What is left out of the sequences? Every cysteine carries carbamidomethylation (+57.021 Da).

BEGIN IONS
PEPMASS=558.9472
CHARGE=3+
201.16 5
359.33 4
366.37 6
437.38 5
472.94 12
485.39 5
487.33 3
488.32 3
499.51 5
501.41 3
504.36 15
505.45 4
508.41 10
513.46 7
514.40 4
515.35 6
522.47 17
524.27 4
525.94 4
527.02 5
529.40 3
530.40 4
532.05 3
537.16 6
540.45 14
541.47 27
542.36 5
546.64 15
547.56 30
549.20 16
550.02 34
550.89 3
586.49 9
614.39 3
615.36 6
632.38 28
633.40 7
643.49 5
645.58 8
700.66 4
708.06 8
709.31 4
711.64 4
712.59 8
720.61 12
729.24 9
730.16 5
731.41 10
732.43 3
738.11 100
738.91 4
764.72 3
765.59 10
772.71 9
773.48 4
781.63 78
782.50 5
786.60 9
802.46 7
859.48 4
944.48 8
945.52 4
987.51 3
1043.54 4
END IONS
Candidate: ISGQEKTEAVQNENK - 99%
Modifications: none
Molecular formula: C68H115N21O28
Calculated monoisotopic mass: 1673.8220 Da
Mass error: -1.4 ppm
Share of listed intensity explained: 52%
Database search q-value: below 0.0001
Neutral mass: 1673.820 Da
Fragment matches: 738.11 y13++, 781.63 y14++, 632.38 y5, 522.47 b10++, 504.36 y4, 472.94 b9++, 731.41 y6, 772.71 y14-H2O++, 586.49 b11++, 645.58 y11++, 944.48 b9, 708.06 b13++, 802.46 y7, 633.40 y5 M+1, 515.35 b5, 437.38 b8++, 201.16 b2, 505.45 y4 M+1, 945.52 b9 M+1, 1043.54 b10, 614.39 y5-H2O, 732.43 y6 M+1

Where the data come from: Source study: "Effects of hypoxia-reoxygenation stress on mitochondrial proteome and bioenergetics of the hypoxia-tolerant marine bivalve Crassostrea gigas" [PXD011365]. Sample organism: Magallana gigas. Conditions of this sample: material: gill mitochondria; extract: phosphoprotein-enriched mitochondrial proteins. Proteins were digested with trypsin. Expect fragment mass errors of up to 0.5 m/z.